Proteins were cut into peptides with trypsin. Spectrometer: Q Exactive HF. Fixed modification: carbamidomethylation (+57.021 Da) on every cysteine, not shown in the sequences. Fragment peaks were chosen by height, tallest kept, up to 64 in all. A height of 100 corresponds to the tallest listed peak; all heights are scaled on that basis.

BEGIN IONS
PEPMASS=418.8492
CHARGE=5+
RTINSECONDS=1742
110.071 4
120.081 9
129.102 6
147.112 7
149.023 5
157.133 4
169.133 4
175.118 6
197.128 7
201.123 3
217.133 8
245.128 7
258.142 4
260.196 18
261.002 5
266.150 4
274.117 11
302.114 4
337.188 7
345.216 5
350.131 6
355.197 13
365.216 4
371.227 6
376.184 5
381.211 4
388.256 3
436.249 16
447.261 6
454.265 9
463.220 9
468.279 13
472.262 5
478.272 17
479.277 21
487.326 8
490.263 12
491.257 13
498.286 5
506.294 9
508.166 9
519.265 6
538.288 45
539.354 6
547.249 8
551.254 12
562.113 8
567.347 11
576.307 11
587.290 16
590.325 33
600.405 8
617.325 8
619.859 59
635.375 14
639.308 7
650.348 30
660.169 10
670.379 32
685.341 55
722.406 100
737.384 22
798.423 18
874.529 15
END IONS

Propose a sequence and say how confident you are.
VPVSALLATGAVHHHLVQLK [99%]

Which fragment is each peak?
Imm-H 110.07; y1-H2O 129.10; y1 147.11; a2 169.13; b2 197.13; int VSA 258.14; y2 260.20; int PVSA 355.20; b4-H2O 365.22; y3-NH3 371.23; y3 388.26; b5-H2O 436.25; y12^3 447.26; b5 454.27; int PVSAL 468.28; int HLVQ 478.27; y4 487.33; y8^2 506.29; a6 539.35; b6 567.35; y5 600.41; y11^2 619.86; y12^2 670.38; y7 874.53

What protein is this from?
Glutamine amidotransferase type-2 domain-containing protein (PPAR00522_LOCUS19650, A0A7S0VRE8, Polytomella parva), residues 739 to 758; number of other genes with the same peptide: 2.

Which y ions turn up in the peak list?
y1, y2, y3, y4, y5, y7, y8, y11 and y12.